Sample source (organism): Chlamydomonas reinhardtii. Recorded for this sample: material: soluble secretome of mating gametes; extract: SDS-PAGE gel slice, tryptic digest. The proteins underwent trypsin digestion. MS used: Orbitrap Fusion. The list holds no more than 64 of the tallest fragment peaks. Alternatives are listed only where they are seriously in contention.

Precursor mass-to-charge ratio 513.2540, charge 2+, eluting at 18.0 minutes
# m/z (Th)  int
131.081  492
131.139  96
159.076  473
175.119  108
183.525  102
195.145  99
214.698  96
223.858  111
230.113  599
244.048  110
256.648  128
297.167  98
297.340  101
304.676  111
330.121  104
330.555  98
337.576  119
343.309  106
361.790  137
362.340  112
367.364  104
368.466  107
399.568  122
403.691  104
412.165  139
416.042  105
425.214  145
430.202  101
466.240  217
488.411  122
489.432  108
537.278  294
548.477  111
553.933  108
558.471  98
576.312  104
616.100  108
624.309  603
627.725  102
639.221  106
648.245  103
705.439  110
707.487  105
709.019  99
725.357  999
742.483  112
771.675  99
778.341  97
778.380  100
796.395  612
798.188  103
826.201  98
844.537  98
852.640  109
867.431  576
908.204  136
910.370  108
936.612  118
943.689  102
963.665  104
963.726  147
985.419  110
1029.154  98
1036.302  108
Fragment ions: 175.119 = y1 | 466.240 = y3 | 537.278 = y4 | 624.309 = y5 | 725.357 = y6 | 796.395 = y7 | 867.431 = y8 | 159.076 = b2 | 230.113 = b3 | 778.380 = y7-H2O | 425.214 = y8-H2O(2+) | 131.081 = a2
Peptide call: SAAATSAYQR
Probability correct: 99%
PTMs: none | Theoretical neutral mass: 1024.4938 Da | Precursor error: -0.3 ppm | Explained intensity: 48% | Bonds covered: 7 of 9 | Source protein: Pyruvate kinase (CHLRE_06g280950v5, A0A2K3DPM5) | Position in protein: 506-515 | Order not shown by the fragments: S1-A2, Y8-Q9